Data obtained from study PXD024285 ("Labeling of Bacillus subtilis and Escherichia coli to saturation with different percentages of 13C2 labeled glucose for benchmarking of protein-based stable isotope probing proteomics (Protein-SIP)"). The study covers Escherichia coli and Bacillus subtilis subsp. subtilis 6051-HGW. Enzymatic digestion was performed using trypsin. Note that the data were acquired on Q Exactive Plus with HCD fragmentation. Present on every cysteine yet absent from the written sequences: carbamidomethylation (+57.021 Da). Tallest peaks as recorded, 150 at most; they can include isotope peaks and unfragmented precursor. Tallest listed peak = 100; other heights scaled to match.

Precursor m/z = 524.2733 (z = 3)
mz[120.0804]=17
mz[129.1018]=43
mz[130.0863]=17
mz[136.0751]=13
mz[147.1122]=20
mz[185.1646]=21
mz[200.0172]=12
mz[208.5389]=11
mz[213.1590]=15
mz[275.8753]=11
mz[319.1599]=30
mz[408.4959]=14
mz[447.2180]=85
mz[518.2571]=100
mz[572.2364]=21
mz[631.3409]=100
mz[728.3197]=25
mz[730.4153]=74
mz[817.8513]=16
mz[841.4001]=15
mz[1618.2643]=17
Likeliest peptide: DDQNVGVIVLAGAGDK (99%)
PTMs: none; Elemental formula: C66H111N19O25; Theoretical neutral mass: 1569.7999 Da; Error: -1.1 ppm; Explained intensity: 84%; Bond coverage: 8 of 15; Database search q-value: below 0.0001; From protein: 1,4-dihydroxy-2-naphthoyl-CoA synthase (menB, P23966); Neutral mass: 1569.798 Da; Order not fixed by the main ion series: D1-V5, G6-V7, G12-A13, G14-D15
Ions assigned:
631.34  y7
518.26  y6
447.22  y5
730.42  y8
129.10  y1-H2O
319.16  y3
728.32  b7
572.24  b5
185.16  int. VI-CO
147.11  y1
130.09  y1-NH3
213.16  int. VI
841.40  b8